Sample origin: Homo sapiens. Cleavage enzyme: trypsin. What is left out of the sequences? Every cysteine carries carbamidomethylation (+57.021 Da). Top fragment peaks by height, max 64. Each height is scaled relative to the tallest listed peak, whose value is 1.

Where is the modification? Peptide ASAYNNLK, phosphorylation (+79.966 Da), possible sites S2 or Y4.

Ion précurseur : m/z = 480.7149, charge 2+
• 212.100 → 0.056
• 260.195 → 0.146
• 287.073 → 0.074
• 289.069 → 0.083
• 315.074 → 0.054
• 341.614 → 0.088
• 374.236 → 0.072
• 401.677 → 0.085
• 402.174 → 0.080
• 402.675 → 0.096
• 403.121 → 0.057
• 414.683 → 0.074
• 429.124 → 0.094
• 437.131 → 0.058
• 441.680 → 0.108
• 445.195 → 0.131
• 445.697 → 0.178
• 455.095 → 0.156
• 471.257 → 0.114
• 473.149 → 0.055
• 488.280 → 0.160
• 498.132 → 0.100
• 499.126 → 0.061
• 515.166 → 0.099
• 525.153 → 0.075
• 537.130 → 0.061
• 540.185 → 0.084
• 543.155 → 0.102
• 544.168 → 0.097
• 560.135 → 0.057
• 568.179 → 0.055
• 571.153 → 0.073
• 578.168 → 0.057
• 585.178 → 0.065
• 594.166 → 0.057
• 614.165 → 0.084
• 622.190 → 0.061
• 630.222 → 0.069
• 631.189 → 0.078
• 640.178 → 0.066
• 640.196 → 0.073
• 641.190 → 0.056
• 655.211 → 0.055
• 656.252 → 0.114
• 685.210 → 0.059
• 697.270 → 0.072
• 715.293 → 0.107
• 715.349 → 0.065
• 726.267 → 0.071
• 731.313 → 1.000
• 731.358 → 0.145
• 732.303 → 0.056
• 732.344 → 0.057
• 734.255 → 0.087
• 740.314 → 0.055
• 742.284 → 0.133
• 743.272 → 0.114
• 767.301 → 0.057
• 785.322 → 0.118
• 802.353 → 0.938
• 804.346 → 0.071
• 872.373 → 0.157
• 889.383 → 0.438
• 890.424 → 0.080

A modification at Y4 accounts for y6++ at 401.677, y5+ at 731.313 and y6+ at 802.353, whereas one at S2 does not. Answer: Y4 (ASAY[+79.9663]NNLK).

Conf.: very high
Peak annotations: b3-H2O+ at 212.100; y2+ at 260.195; internal AY[+79.9663] at 315.074; y3+ at 374.236; y6++ at 401.677; y7++ at 445.195; y4-NH3+ at 471.257; b4+ at 473.149; y4+ at 488.280; y5+ at 731.313; y6-NH3+ at 785.322; y6+ at 802.353; y7+ at 889.383